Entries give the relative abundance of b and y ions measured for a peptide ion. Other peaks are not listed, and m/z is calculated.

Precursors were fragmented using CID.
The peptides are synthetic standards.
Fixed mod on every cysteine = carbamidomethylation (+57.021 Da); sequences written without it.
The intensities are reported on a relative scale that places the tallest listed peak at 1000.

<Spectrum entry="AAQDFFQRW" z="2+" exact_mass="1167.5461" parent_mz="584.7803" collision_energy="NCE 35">
<m_z>205.097 271.140 318.666 361.198 386.167 392.200 482.735 489.257 513.743 533.235 549.262 636.325 680.304 783.394 808.362 898.421 964.464 1026.479 1097.516</m_z>
<height>163 74 4 666 139 15 351 484 1000 343 141 846 271 333 282 510 629 81 1</height>
<label>"y1" "b3" "y4++" "y2" "b4" "y5++" "b8++" "y3" "y7++" "b5" "y8++" "y4" "b6" "y5" "b7" "y6" "b8" "y7" "y8"</label>
</Spectrum>

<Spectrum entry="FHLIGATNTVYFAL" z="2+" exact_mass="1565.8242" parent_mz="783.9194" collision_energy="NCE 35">
<m_z>285.135 350.207 398.219 478.253 511.303 513.271 568.324 609.319 612.339 639.361 682.854 710.385 713.387 718.372 740.409 827.430 854.452 928.477 955.500 999.515 1054.568 1056.536 1169.620 1217.631 1282.704 1364.700 1419.763 1435.737</m_z>
<height>31 151 104 22 102 345 47 130 94 221 372 321 42 643 116 34 85 111 121 54 1000 132 28 652 15 224 2 23</height>
<label>"b2" "y3" "b3" "b9++" "b4" "y4" "b5" "b11++" "y5" "b6" "b12++" "y13++" "y6" "b13++" "b7" "y7" "b8" "y8" "b9" "y9" "b10" "y10" "y11" "b11" "y12" "b12" "y13" "b13"</label>
</Spectrum>

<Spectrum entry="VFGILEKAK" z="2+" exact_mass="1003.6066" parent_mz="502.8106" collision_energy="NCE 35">
<m_z>147.113 218.150 247.144 294.689 304.166 346.245 351.231 379.742 394.239 417.250 453.276 475.287 530.334 588.372 659.376 701.456 758.477 787.471 858.508 905.545</m_z>
<height>7 22 184 6 149 91 4 147 3 79 466 147 26 451 43 74 1000 15 71 77</height>
<label>"y1" "y2" "b2" "y5++" "b3" "y3" "y6++" "y7++" "b7++" "b4" "y8++" "y4" "b5" "y5" "b6" "y6" "y7" "b7" "b8" "y8"</label>
</Spectrum>

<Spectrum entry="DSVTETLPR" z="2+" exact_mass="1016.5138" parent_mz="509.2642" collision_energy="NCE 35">
<m_z>175.119 203.066 272.172 302.135 308.177 358.701 385.256 403.182 408.235 451.751 486.303 532.225 615.346 633.273 716.394 746.357 815.462 843.409</m_z>
<height>66 64 668 124 1 32 342 182 210 18 454 115 423 139 1000 270 144 20</height>
<label>"y1" "b2" "y2" "b3" "y5++" "y6++" "y3" "b4" "y7++" "y8++" "y4" "b5" "y5" "b6" "y6" "b7" "y7" "b8"</label>
</Spectrum>

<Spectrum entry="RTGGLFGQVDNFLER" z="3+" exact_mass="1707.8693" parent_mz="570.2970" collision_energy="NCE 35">
<m_z>175.119 243.145 258.156 282.661 304.162 315.178 316.679 339.682 345.190 372.199 397.196 409.219 417.246 446.730 458.754 485.283 510.759 516.267 539.270 564.314 612.804 632.352 646.823 669.346 678.357 689.373 697.857 703.365 726.367 767.886 793.384 817.432 892.452 916.500 1020.511 1031.527 1077.532 1145.570</m_z>
<height>45 1 2 5 197 1 18 22 89 7 56 292 203 211 877 200 86 214 168 146 55 343 290 2 173 143 3 334 2 319 1000 424 298 48 13 25 16 4</height>
<label>"y1" "b5++" "b2" "y4++" "y2" "b3" "b6++" "y5++" "b7++" "b4" "y6++" "b8++" "y3" "y7++" "b9++" "b5" "y8++" "b10++" "y9++" "y4" "y10++" "b6" "b12++" "y11++" "y5" "b7" "y12++" "b13++" "y13++" "b14++" "y6" "b8" "y7" "b9" "y8" "b10" "y9" "b11"</label>
</Spectrum>